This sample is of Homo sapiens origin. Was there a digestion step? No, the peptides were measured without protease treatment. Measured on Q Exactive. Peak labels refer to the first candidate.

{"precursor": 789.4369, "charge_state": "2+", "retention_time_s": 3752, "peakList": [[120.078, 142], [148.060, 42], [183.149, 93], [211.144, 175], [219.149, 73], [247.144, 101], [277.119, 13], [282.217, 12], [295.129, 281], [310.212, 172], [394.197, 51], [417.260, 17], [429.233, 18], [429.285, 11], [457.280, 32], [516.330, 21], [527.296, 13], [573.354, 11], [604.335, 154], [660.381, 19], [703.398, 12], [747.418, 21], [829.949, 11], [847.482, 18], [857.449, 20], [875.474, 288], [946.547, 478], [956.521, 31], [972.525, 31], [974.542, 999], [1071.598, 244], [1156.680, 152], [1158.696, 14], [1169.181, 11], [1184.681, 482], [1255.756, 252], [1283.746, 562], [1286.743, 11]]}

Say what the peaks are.
148.060: y1; 295.129: y2; 394.197: y3; 604.335: y5; 703.398: y6; 417.260: b3; 516.330: b4; 573.354: b5; 660.381: b6; 747.418: b7; 875.474: b8; 974.542: b9; 1071.598: b10; 1184.681: b11; 1283.746: b12; 277.119: y2-H2O; 429.233: b8-H2O++; 956.521: b9-H2O; 527.296: b10-H2O++; 847.482: a8; 946.547: a9; 1156.680: a11; 1255.756: a12; 183.149: internal-PI-CO; 211.144: internal-PI; 219.149: internal-FV-CO; 247.144: internal-FV; 310.212: internal-VPI; 457.280: internal-PIVF; 120.078: imm(F)

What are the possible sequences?
* RIFVGSSQVPIVFE	almost certain, 99%